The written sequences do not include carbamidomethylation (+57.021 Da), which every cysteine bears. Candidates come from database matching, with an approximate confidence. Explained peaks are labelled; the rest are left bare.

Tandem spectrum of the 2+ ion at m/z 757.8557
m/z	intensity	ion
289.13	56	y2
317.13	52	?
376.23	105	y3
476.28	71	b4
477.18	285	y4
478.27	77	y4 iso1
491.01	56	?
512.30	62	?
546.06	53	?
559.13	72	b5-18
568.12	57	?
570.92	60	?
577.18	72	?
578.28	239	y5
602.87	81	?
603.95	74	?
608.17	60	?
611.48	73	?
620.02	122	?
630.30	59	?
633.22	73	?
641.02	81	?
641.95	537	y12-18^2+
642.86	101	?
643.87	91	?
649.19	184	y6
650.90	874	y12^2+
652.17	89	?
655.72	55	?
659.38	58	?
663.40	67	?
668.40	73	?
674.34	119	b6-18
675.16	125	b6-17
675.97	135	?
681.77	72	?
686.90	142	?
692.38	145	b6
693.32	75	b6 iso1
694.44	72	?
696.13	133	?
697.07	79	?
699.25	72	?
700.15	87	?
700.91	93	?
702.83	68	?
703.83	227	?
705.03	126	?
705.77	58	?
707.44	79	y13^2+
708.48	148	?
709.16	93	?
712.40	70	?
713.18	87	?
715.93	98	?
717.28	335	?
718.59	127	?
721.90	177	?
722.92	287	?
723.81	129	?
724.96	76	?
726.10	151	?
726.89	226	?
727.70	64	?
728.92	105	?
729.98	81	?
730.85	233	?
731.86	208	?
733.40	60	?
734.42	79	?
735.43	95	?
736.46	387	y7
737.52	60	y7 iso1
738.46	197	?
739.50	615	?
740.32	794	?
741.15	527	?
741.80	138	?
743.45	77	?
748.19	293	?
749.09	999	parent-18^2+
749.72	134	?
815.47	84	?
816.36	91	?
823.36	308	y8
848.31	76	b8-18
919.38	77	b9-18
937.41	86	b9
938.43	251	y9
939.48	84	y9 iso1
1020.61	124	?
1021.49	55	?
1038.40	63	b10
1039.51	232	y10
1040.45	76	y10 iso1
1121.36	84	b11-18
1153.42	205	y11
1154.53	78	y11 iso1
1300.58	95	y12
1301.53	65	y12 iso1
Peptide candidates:
- TLFNTDSSATTSNR (prob. 99%)
Modified residues: none; Elemental formula: C61H99N19O26; Monoisotopic mass: 1513.7009 Da; Mass error: -2.7 ppm

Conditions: The peptides come from proteins digested with trypsin. These are CID spectra. MS2 resolution: low (0.5 m/z tolerance).